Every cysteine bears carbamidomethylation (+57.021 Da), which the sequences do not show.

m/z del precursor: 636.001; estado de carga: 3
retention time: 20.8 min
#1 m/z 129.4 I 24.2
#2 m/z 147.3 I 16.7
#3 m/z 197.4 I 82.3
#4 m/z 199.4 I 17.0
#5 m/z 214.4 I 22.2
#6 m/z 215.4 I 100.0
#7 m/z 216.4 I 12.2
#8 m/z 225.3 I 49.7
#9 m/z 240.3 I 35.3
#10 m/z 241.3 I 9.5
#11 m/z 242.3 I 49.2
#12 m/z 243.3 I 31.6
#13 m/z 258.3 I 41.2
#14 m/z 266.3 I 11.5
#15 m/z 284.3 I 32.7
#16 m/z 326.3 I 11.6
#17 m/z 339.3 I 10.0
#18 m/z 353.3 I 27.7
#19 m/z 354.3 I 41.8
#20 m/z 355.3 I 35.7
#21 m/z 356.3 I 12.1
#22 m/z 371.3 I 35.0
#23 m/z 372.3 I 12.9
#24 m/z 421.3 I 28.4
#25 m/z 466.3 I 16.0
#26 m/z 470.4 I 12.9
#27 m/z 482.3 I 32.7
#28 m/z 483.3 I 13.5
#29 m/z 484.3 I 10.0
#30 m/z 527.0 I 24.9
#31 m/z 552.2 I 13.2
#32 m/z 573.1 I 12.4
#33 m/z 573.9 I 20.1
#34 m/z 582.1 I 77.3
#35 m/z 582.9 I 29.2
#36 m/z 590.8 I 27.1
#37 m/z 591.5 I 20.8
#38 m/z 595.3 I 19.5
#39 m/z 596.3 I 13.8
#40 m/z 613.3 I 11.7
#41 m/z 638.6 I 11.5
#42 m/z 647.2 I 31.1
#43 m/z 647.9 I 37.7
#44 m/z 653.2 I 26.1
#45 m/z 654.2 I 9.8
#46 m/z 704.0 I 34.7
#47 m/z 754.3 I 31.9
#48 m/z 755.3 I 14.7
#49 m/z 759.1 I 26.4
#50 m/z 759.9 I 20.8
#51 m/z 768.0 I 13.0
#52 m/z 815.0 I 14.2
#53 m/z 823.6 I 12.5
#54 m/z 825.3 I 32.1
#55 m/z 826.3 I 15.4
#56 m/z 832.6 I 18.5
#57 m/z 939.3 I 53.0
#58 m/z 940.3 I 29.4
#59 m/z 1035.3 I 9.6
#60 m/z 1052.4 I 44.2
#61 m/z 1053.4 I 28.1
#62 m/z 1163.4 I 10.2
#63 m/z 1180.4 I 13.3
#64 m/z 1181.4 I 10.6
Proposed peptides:
  ELEQLIQLNATTMHHK, probability 99%
Modified residues: none; Molecular formula: C82H136N24O26S; Calculated mass: 1904.9778 Da; Explained intensity: 38%; Backbone bonds with an ion: 13 of 15; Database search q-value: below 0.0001; Species: Drosophila melanogaster; Neutral mass: 1904.981 Da
Assigned peaks: 284.3 (y2); 421.3 (y3); 470.4 (y8^2); 482.3 (b4-18); 483.3 (b4-18 M+1); 527.0 (y9^2); 552.2 (y4); 590.8 (y10^2); 595.3 (b5-18); 613.3 (b5); 647.2 (y11^2); 653.2 (y5); 654.2 (y5 M+1); 704.0 (y12^2); 754.3 (y6); 755.3 (y6 M+1); 768.0 (y13^2); 825.3 (y7); 826.3 (y7 M+1); 832.6 (y14^2); 939.3 (y8); 940.3 (y8 M+1); 1052.4 (y9); 1053.4 (y9 M+1); 1180.4 (y10); 1181.4 (y10 M+1)

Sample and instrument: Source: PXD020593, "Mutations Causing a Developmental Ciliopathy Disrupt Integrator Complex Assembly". The study's record names Drosophila melanogaster and Homo sapiens. Recorded for this sample: strain: S2. Proteins were cut into peptides with trypsin. MS instrument: Orbitrap Fusion. MS2 resolution: low (0.5 m/z tolerance).